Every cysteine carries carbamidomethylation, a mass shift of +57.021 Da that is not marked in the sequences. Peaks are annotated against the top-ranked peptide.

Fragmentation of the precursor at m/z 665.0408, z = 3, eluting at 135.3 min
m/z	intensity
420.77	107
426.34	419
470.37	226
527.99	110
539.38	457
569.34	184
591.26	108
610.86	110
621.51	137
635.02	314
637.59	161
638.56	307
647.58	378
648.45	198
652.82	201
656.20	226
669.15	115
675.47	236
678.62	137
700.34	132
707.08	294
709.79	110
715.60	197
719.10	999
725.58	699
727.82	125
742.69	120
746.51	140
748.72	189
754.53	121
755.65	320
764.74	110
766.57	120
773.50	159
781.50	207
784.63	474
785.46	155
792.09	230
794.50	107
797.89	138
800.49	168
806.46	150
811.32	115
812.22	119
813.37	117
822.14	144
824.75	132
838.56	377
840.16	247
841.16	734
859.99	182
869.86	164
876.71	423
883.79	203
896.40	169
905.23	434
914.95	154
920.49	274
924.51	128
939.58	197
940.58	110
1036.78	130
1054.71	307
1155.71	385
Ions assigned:
y4 426.34
y5 539.38
y6 638.56
y7 725.58
y8 838.56
y10 1054.71
y10^2 527.99
y14^2 755.65
y15^2 812.22
y16^2 869.86
y17^2 905.23
b9 939.58
b9^2 470.37
b11 1155.71
b12^2 635.02
b13^2 678.62
b15^2 784.63
b16^2 841.16
b17^2 876.71
y6-17 621.51
b14-18^2 719.10
b9+i 940.58
Best match: AIADINNQVSELSVLIASK[+8.0142] [very high]
Modifications: a heavy SILAC label on K19
Molecular formula: C80[13C]6H149N21[15N]2O30
Calculated monoisotopic mass: 1992.0983 Da
Precursor mass error: +1.2 ppm
Intensity explained: 53%
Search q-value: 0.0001
Protein: ATP synthase subunit b (atpF, A6QIV1)
Protein positions: 130-148
Protein's organism: Staphylococcus aureus
Neutral mass: 1992.101 Da

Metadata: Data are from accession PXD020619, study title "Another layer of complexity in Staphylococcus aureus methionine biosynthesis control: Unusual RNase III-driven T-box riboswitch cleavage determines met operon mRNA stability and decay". The sample was prepared from Staphylococcus aureus subsp. aureus str. Newman. Enzyme used for proteolysis: trypsin. Ion dissociation was performed by CID. Fragment tolerance: 0.5 m/z.